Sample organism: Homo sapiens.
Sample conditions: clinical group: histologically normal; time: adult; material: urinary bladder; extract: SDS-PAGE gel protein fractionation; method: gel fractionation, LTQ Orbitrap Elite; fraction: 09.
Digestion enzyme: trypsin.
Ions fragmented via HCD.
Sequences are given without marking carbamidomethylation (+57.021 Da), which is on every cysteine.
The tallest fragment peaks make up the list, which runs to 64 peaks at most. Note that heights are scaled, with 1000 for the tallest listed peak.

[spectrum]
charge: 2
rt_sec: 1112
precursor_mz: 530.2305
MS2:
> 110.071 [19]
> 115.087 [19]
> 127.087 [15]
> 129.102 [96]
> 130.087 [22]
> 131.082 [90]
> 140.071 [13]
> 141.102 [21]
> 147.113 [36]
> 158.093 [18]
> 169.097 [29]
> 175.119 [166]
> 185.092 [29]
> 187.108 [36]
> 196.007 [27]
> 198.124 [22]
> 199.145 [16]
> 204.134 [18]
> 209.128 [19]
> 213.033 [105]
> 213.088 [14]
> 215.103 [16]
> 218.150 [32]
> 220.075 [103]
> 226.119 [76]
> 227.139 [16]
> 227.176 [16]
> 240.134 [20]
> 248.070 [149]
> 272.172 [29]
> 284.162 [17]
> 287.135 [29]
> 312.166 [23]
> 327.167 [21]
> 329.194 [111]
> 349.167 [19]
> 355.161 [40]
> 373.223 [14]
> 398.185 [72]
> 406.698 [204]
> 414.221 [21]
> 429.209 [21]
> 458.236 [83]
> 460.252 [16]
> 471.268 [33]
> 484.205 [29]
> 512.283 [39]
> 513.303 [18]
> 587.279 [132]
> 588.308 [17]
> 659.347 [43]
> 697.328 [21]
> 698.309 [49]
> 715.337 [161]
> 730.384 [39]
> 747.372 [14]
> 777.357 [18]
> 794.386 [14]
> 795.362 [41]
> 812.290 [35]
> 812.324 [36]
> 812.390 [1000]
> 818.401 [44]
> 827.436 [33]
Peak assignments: 175.12 y1, 272.17 y2, 329.19 y3, 458.24 y4, 587.28 y5, 715.34 y6, 812.39 y7, 406.70 y7^2, 248.07 b2, 158.09 y1-NH3, 312.17 y3-NH3, 697.33 y6-H2O, 698.31 y6-NH3, 349.17 y6-H2O^2, 794.39 y7-H2O, 795.36 y7-NH3, 398.19 y7-NH3^2, 220.08 a2, 198.12 int. PQ-CO, 226.12 int. PQ, 355.16 int. PQE, 484.21 int. PQEE
Sequence: SCPQEEGPR
Certainty: confident, 99%
Modified residues: only the fixed ones
Theoretical neutral mass: 1058.4451 Da
Explained intensity: 68%
Species: Homo sapiens
Probable co-eluting peptide: ETPAAQSPTR [z=2] - 460.25 y4, 588.31 y5, 659.35 y6, 730.38 y7, 827.44 y8